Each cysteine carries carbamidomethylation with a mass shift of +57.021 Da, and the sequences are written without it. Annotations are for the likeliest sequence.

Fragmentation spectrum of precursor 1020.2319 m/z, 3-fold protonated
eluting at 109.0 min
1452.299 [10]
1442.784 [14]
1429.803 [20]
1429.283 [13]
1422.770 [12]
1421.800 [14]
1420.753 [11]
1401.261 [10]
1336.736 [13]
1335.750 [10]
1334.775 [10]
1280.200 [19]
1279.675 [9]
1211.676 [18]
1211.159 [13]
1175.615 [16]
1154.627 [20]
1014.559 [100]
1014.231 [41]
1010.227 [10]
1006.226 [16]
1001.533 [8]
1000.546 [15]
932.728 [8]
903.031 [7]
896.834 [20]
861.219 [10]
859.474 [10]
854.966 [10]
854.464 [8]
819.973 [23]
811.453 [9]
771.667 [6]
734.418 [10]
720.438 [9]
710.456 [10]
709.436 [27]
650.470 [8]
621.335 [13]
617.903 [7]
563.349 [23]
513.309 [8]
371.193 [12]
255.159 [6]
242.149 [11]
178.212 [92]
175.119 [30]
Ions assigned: y1 +R at 175.12 | y4 +PQL at 513.31 | y6 +PV at 709.44 | y9^2 +FLR at 563.35 | y14^2 at 819.97 | y23^3 at 896.83 | b2 +LQ at 242.15 | b3 +E at 371.19 | b5 +LH at 621.34 | b6 +L at 734.42 | b12 at 1420.75 | b15^2 +SLS at 854.46 | b20^2 at 1175.62 | b25^2 at 1442.78 | y12-17 at 1421.80 | y14-17^2 at 811.45 | y20-17^2 at 1154.63 | y21-17^2 at 1211.16 | y23-18^2 at 1335.75 | precursor-18^3 at 1014.23 | precursor-17^3 at 1014.56 | b15^2 M+1 at 854.97
Possible identities:
  LQELHLSSNRLESLSPEFLRPVPQLR, highly likely, 90%
PTMs: none
Chemical formula: C136H224N40O40
Monoisotopic mass: 3057.6724 Da
Precursor error: +0.5 ppm
Observed mass: 3057.674 Da
Residues the ladder does not order: L1-Q2, L4-H5, S7-E12, S13-S15, P16-E17, F18-R20, P21-V22, P23-L25

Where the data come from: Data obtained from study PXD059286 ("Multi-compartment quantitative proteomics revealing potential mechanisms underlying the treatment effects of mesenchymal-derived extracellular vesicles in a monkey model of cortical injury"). The sample derives from Macaca mulatta. Recorded for this sample: material: depleted plasma; health: cortical injury of primary motor cortex; time: 14 days after injury (before second infusion). The digest was prepared with trypsin. Instrument: Orbitrap Fusion Lumos, HCD.